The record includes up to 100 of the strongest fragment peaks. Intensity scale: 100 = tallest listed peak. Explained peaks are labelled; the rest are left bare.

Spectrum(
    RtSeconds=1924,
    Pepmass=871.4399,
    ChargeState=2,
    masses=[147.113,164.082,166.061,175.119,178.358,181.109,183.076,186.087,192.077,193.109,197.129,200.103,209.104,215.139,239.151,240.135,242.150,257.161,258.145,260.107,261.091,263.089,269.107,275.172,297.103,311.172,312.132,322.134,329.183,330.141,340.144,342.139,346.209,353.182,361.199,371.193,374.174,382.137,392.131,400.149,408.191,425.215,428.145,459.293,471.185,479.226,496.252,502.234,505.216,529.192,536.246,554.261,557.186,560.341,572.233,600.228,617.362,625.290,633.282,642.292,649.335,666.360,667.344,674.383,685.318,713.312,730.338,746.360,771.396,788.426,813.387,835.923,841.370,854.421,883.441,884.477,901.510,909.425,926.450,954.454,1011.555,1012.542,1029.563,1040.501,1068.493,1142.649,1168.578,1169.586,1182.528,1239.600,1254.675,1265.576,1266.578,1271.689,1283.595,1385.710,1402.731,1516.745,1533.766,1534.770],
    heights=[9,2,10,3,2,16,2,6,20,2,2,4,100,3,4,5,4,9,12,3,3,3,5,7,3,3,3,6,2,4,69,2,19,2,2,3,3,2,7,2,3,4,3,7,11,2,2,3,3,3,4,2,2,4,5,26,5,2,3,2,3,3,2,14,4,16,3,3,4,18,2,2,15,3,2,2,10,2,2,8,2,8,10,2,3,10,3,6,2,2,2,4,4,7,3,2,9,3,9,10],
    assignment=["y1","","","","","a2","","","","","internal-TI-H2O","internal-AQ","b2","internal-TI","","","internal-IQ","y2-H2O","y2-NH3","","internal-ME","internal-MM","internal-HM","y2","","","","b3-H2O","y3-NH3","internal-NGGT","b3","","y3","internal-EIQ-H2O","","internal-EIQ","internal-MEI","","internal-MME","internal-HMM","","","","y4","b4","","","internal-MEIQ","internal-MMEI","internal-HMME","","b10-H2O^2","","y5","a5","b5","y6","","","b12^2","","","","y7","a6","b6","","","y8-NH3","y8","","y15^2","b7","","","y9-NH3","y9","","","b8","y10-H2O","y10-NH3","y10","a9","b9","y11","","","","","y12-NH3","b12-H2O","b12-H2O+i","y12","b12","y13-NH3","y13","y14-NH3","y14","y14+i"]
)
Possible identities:
- AHMMEIQINGGTIAQK (prob. 99%)
Modified residues: none
Molecular formula: C73H124N22O23S2
Monoisotopic mass: 1740.8651 Da
Order not fixed by the main ion series: none

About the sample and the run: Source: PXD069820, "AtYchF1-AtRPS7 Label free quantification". The sample was taken from Arabidopsis thaliana. The sample: material: whole seedlings; time: 11 days old. The proteins were cleaved with trypsin. Acquired on Orbitrap Fusion Lumos with HCD.